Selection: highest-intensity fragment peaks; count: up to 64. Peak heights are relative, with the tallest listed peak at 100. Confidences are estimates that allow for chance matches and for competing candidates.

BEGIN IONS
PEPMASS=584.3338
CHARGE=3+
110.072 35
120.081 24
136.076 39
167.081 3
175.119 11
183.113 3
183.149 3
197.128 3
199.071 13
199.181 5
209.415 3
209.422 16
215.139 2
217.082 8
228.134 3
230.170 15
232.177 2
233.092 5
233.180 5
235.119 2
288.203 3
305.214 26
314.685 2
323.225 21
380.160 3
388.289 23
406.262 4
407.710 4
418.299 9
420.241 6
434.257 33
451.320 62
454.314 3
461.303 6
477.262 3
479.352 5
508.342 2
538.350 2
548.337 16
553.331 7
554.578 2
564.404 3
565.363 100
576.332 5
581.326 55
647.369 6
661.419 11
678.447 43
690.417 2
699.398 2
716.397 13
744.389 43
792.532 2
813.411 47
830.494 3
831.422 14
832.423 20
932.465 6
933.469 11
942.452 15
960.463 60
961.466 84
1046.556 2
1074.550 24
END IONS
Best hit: [TMTpro]-EFYSEILNK[TMTpro] 99%
Mods: a TMTpro tag on the N-terminus and a TMTpro tag on K9
Theoretical neutral mass: 1749.9798 Da
Error: -0.1 ppm
Matched intensity: 63%
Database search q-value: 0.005
Stretches of unproven order: none
Assignments: 120.081 is imm(F), 136.076 is imm(Y), 199.071 is int SE-H2O, 217.082 is int SE, 228.134 is int LN, 305.214 is tag ion, 406.262 is a1, 434.257 is b1, 451.320 is y1, 548.337 is y2-NH3, 553.331 is a2, 565.363 is y2, 581.326 is b2, 661.419 is y3-NH3, 678.447 is y3, 716.397 is a3, 744.389 is b3, 813.411 is b4-H2O, 831.422 is b4, 932.465 is a5, 942.452 is b5-H2O, 960.463 is b5

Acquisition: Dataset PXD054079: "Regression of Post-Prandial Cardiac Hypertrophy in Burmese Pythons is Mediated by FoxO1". The sample under study is from Python bivittatus. Sample conditions: material: heart ventricle tissue; mixed: pooled feeding timepoints (TMT multiplex). The digestion used trypsin. Analysis was carried out on Q Exactive HF-X. Multiply charged fragments may be listed at their singly charged m/z, since the data were charge-deconvoluted.